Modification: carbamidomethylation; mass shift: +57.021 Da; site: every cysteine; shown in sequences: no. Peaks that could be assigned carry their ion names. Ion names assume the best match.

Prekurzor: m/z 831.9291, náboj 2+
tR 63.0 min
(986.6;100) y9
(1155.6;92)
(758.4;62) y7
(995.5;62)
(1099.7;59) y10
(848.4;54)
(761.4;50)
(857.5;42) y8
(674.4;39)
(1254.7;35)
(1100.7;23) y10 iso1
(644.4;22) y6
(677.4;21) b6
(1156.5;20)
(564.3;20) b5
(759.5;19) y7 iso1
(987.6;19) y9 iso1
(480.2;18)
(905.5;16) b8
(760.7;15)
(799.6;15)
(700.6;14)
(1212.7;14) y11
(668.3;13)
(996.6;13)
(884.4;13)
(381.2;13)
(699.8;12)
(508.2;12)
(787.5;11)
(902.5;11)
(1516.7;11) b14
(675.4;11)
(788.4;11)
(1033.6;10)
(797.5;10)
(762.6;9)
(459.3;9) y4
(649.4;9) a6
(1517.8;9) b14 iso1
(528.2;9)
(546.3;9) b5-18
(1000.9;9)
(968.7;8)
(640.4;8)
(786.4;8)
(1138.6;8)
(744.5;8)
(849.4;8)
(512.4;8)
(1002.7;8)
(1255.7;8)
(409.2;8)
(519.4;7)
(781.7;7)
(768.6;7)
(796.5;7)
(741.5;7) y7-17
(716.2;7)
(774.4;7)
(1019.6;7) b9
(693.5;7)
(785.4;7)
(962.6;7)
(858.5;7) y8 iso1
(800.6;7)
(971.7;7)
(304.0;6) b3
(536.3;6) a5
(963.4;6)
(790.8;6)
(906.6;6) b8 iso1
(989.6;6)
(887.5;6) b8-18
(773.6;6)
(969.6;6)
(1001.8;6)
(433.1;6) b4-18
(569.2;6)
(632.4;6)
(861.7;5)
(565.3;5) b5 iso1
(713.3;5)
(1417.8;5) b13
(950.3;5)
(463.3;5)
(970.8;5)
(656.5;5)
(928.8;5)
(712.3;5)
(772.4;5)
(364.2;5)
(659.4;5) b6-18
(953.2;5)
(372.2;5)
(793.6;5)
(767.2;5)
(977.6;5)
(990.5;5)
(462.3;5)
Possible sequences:
- MGDFLIEVNGQNVVK: high
Elemental formula: C73H119N19O23S
Precursor mass error: -0.6 ppm
Intensity explained: 38%

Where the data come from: Species listed for the study: Mus musculus and Rattus norvegicus. Recorded for this sample: material: brain membrane fraction; treatment: affinity purification with anti-NRX1A; method: Orbitrap Elite, CID top10. The protease used was trypsin. Fragmentation method: CID. Fragment m/z values are accurate only to about 0.5.